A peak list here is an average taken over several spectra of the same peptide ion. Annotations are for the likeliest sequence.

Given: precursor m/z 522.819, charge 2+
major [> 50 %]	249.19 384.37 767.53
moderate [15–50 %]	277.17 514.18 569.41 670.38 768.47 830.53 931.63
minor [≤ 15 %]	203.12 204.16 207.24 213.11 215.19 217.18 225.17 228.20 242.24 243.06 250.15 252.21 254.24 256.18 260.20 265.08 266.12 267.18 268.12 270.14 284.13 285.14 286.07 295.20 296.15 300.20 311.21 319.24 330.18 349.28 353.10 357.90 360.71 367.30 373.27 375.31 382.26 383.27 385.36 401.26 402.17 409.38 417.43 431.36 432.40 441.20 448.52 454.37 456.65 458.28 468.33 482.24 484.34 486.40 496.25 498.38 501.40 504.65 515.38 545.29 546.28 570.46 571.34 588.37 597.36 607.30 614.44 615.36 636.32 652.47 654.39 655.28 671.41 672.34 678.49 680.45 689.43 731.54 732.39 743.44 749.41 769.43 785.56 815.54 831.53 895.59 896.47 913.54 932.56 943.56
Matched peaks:
  260.20 y2 +LK
  373.27 y3 +L
  501.40 y4 +Q
  614.44 y5 +I
  743.44 y6 +E
  830.53 y7 +S
  931.63 y8 +T
  215.19 b2 +IT
  431.36 b4 +SE
  785.56 b7 +IQL
  913.54 y8-H2O
  284.13 b3-H2O
  654.39 b6-H2O
  767.53 b7-H2O
  514.18 precursor-H2O^2+
  768.47 b7-H2O 13C
  831.53 y7 13C
  932.56 y8 13C
Call: ITSEIQLLK (firm, 99%)
PTMs: none | Molecular formula: C47H85N11O15 | Monoisotopic mass: 1043.6227 Da | Bonds covered: 7 of 8 | Order not fixed by the main ion series: L8-K9

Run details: The origin of the sample is Escherichia coli. Fragmentation used: HCD. Fragment m/z values are accurate only to about 0.5.